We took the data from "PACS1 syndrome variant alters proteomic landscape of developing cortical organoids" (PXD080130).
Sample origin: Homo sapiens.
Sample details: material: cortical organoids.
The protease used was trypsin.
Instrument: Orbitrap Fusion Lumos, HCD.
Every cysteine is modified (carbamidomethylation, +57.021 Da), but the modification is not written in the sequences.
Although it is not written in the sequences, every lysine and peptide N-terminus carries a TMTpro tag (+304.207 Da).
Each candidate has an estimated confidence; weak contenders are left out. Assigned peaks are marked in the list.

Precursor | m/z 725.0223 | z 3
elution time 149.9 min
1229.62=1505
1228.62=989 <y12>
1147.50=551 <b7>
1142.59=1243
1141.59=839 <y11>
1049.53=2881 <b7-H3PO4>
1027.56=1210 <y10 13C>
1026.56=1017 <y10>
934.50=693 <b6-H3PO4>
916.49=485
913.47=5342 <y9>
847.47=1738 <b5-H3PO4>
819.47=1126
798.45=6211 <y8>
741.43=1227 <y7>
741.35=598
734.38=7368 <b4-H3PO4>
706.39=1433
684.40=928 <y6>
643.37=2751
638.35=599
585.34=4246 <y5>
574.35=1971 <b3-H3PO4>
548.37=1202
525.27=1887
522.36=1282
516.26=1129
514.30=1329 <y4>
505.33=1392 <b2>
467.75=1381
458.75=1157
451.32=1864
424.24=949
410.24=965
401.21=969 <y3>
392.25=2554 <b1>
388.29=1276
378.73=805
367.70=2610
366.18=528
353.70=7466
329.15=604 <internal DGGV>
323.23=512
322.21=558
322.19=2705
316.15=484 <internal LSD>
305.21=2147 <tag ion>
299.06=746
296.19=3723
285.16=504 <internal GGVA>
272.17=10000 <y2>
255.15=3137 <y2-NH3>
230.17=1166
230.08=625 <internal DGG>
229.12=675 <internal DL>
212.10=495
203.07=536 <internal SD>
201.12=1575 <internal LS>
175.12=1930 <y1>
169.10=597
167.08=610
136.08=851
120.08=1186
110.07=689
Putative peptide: SLS[+79.9663]CLSDLDGGVALEPR (0.99)
Modified residues: phosphorylation on S3
Monoisotopic mass: 2172.0458 Da
Precursor mass error: -0.4 ppm
Explained intensity: 58%
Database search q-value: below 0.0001
Organism: Homo sapiens
Measured neutral mass: 2172.045 Da
Order not shown by the fragments: S3-L5